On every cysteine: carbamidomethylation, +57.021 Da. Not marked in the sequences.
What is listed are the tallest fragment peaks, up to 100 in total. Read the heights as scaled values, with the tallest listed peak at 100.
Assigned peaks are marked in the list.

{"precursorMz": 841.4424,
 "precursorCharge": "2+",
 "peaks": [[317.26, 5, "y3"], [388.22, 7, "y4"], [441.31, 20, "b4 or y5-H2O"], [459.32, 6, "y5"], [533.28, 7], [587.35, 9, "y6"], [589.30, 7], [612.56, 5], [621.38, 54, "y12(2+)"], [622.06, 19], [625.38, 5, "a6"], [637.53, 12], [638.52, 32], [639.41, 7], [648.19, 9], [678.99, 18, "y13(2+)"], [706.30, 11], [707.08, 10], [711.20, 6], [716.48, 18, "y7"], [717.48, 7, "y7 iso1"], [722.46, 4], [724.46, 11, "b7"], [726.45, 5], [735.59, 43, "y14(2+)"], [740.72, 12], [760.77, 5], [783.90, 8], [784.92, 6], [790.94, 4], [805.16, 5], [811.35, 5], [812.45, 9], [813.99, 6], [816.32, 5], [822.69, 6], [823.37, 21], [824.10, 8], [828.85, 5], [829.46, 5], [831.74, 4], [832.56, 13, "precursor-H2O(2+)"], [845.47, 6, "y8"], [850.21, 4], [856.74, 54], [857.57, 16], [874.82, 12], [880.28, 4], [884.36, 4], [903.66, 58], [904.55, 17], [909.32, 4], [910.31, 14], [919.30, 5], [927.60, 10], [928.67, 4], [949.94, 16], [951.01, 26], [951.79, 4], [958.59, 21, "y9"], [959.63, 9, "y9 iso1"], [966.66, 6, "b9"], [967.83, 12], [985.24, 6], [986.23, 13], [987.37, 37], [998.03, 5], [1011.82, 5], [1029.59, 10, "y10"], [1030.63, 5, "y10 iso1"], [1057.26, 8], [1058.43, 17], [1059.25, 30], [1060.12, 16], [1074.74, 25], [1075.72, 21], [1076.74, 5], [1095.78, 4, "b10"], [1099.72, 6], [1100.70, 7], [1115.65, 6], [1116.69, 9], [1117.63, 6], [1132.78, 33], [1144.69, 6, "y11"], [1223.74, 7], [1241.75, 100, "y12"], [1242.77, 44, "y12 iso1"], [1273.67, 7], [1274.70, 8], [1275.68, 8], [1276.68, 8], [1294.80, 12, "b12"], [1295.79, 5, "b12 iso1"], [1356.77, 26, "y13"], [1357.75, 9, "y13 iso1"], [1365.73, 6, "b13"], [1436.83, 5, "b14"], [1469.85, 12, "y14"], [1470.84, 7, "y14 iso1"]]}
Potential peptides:
  LVLDPDALEEQAAAAR, probability 0.99
Mods: none
Precursor error: +1.2 ppm
Protein match: Exoribonuclease phosphorolytic domain-containing protein (CHLRE_14g624500v5, A0A2K3CY88)
Species: Chlamydomonas reinhardtii
Neutral mass: 1680.870 Da
Order taken from the database: L1-V2, A15-R16

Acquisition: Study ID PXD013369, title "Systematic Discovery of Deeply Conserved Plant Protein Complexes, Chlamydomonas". Species sampled: Chlamydomonas reinhardtii. Native lysis (liquid N2 grinding, freeze-thaw, NP40 buffer, sonication) or CelLytic PN nuclear extraction; SEC (BioSep-SEC-s4000) or mixed-bed ion exchange (PolyWAX-PolyWAX-PolyCAT); trypsin digestion (SP3 or in solution); C18 desalting; 75 min topspeed CID LC-MS/MS on Orbitrap Fusion or Fusion Lumos. Conditions of this sample: run type: fraction series; strain: UTEX 2337 (cell wall-less); material: whole cells; extract: nuclear extract (CelLytic PN kit); method: size exclusion fractionation (BioSep-SEC-s4000), Orbitrap Fusion; fraction: 27. The proteins underwent trypsin digestion. The fragment scans are low resolution (about ±0.5 m/z).